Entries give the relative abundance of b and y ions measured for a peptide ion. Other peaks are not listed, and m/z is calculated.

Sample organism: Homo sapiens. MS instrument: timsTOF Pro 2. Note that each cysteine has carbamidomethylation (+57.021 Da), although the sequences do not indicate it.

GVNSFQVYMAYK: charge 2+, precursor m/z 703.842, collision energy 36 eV
310.1761,0.17 <y2>
381.2133,0.45 <y3>
675.3171,0.88 <y5>
774.3855,1.00 <y6>
902.4440,0.18 <y7>
1049.5125,0.37 <y8>
1136.5446,0.17 <y9>
1250.5874,0.40 <y10>

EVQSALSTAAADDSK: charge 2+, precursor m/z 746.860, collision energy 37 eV
357.1768,0.49 <b3>
464.1987,0.80 <y4>
515.2460,1.00 <b5>
535.2358,0.54 <y5>
606.2729,0.20 <y6>
677.3101,0.39 <y7>
715.3621,0.81 <b7>
778.3577,0.57 <y8>
865.3898,0.78 <y9>
978.4738,0.97 <y10>
1049.5110,0.90 <y11>
1136.5430,0.45 <y12>
1144.5481,0.54 <b12>

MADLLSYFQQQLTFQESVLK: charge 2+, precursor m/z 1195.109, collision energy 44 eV
318.1118,0.72 <b3>
431.1959,0.74 <b4>
446.2973,0.63 <y4>
544.2800,0.81 <b5>
575.3399,0.64 <y5>
631.3120,0.64 <b6>
703.3985,0.47 <y6>
794.3753,0.58 <b7>
850.4669,0.76 <y7>
941.4437,1.00 <b8>
951.5146,0.76 <y8>
1064.5986,0.44 <y9>
1069.5023,0.53 <b9>
1192.6572,0.50 <y10>
1325.6195,0.67 <b11>
1539.7512,0.31 <b13>